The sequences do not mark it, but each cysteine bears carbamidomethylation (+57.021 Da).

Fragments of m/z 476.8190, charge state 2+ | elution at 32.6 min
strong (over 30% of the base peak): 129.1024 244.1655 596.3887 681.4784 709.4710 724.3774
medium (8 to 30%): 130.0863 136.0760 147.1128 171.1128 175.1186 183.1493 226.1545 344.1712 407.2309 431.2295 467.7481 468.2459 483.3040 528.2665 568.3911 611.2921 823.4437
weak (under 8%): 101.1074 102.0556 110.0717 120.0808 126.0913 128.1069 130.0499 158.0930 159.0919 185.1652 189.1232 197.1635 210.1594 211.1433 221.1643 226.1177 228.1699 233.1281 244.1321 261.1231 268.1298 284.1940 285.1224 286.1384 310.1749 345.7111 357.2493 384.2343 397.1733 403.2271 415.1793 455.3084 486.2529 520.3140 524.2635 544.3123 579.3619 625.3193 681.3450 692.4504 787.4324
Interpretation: RVQVILPK
ID confidence: almost certain
Other contenders: none
Modifications: none | Chemical formula: C44H81N13O10 | Calculated mass: 951.6229 Da | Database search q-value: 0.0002 | Protein's organism: Homo sapiens | Observed mass: 951.623 Da | Order not fixed by the main ion series: R1-Q3
Explained peaks:
imm(K)	101.11
y1-H2O	129.10
y1-NH3	130.09
y1	147.11
y2-H2O	226.15
y2	244.17
y3	357.25
b3	384.23
a4	455.31
b4	483.30
a5	568.39
b5-NH3	579.36
b5	596.39
a6	681.48
b6-NH3	692.45
b6	709.47
Further peaks fit a co-eluting peptide: KVISYWR (2+, m/z 476.27): y1 175.12, b2 228.17, y3 524.26, y4 611.29, y5 724.38, y6 823.44

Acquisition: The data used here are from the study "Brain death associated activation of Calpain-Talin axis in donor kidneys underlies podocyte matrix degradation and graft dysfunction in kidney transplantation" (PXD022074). Sampled organism(s): Homo sapiens. Experimental condition: run type: fraction series; material: kidney cortex biopsy, pooled; fraction: gel slice 14. Protein cleavage by trypsin. Analysis was carried out on Q Exactive HF.